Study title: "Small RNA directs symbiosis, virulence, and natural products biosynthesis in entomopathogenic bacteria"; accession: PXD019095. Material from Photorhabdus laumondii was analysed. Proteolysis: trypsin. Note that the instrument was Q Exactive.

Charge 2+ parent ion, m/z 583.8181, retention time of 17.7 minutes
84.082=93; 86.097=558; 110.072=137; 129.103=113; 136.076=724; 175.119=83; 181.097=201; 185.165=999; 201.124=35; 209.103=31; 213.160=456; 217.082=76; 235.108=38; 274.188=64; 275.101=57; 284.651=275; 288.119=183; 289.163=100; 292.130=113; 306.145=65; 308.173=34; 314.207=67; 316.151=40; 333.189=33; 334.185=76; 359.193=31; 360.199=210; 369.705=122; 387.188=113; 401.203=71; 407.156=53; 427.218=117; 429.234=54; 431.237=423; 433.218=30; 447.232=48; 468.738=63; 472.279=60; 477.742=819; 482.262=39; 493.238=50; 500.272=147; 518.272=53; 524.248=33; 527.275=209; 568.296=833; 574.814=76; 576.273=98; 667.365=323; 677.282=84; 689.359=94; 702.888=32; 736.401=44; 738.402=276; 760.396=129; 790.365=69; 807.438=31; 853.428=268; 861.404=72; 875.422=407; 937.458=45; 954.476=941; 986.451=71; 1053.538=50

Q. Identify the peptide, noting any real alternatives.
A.
- LVTDAVHAAGGR	99%

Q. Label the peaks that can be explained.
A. y1 (175.119), y3 (289.163), y4 (360.199), y5 (431.237), y6 (568.296), y6++ (284.651), y7 (667.365), y7++ (334.185), y8 (738.402), y8++ (369.705), y9 (853.428), y9++ (427.218), y10 (954.476), y10++ (477.742), y11 (1053.538), y11++ (527.275), b2 (213.160), b3 (314.207), b4 (429.234), b5 (500.272), b7 (736.401), b8 (807.438), y10-NH3 (937.458), y10-H2O++ (468.738), y11-H2O++ (518.272), b5-H2O (482.262), a2 (185.165), a5 (472.279), parent-H2O++ (574.814), internal VT (201.124), internal HA (209.103), internal TD (217.082), internal TDA (288.119), internal AVH (308.173), internal VTD (316.151), internal VTDA (387.188), immonium L/I (86.097), immonium H (110.072)
Apparently also in the isolation window: YQDALENASR (2+), giving b2 (292.130), y3 (333.189), b3 (407.156), y4 (447.232), y5 (576.273), y6 (689.359), y7 (760.396), y8 (875.422)